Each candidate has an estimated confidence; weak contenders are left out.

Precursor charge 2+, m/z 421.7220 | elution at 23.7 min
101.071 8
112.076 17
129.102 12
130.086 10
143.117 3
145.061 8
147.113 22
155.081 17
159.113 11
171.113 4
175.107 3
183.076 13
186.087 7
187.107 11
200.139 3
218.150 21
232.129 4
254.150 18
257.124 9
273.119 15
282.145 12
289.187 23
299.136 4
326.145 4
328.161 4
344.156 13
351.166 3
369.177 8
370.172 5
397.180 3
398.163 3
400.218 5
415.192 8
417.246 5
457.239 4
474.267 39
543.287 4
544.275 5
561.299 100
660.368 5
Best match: [Gln->pyro-Glu]-QAVSGQAAK - 0.99
Modifications: cyclisation to pyroglutamate on the N-terminus | Formula: C35H59N11O13 | Precursor mass error: +0.1 ppm | Protein: Microtubule-associated protein 6 (MAP6, Q96JE9) | Location: 401-409 | Observed mass: 841.429 Da | Order not fixed by the main ion series: Q1-A2
Matched peaks: 101.071 [immonium Q] | 129.102 [y1-H2O] | 130.086 [y1-NH3] | 143.117 [internal AV-CO] | 145.061 [internal SG] | 147.113 [y1] | 155.081 [a2] | 159.113 [internal VS-CO] | 171.113 [internal AV] | 183.076 [b2] | 186.087 [internal GQ] | 187.107 [internal VS] | 200.139 [y2-H2O] | 218.150 [y2] | 254.150 [a3] | 257.124 [internal GQA] | 273.119 [internal SGQ] | 282.145 [b3] | 289.187 [y3] | 328.161 [internal GQAA] | 344.156 [internal SGQA] | 351.166 [b4-H2O] | 369.177 [b4] | 400.218 [y4-NH3] | 417.246 [y4] | 457.239 [y5-NH3] | 474.267 [y5] | 543.287 [y6-H2O] | 544.275 [y6-NH3] | 561.299 [y6] | 660.368 [y7]

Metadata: The material is from Homo sapiens. Sample conditions: run type: fraction series; material: post-mortem brain tissue; clinical group: dementia; fraction: ERLIC fraction 08. Protease: trypsin. How were the ions fragmented? By HCD.